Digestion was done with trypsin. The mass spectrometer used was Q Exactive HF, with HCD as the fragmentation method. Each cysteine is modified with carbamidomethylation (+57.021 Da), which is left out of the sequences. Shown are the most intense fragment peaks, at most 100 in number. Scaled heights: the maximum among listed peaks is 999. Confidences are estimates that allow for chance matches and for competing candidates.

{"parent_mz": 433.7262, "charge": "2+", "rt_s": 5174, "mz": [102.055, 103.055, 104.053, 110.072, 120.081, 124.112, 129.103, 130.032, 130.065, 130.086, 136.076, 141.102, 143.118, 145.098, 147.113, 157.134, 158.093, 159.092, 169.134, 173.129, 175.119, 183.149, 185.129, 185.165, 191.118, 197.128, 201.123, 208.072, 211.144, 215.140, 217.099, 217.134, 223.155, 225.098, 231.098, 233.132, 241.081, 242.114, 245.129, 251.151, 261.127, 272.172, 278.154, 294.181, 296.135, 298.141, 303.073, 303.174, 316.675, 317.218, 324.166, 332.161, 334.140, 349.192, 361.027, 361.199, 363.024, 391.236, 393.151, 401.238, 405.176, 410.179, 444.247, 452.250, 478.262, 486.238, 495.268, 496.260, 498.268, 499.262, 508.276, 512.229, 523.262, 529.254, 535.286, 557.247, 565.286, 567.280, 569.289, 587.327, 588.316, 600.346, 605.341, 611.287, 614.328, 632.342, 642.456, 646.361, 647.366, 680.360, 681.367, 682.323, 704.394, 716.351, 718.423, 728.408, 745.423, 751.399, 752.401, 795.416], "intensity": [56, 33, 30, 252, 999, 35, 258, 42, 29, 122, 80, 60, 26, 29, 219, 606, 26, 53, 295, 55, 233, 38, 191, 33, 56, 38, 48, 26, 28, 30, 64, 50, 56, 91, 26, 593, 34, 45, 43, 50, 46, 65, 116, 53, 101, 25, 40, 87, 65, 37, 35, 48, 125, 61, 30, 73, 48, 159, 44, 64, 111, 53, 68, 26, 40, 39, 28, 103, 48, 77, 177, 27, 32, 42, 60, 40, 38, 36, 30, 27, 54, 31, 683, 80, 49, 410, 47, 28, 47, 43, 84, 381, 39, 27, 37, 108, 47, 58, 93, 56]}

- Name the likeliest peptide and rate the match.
  1) ALADFAMK: almost certain

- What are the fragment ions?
  104.053 imm. M, 120.081 imm. F, 129.103 y(1)-H2O, 130.086 y(1)-NH3, 147.113 y(1), 157.134 a(2), 185.129 b(2), 261.127 y(2)-NH3, 278.154 y(2), 332.161 y(3)-NH3, 334.140 internal ADF, 349.192 y(3), 405.176 internal ADFA, 496.260 y(4), 611.287 y(5), 682.323 y(6), 795.416 y(7)

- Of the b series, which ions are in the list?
  b2.

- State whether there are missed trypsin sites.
  No.

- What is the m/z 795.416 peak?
  The ion y(7) gives the peak at m/z 795.416; it corresponds to the last 7 residues (LADFAMK), charge 1+.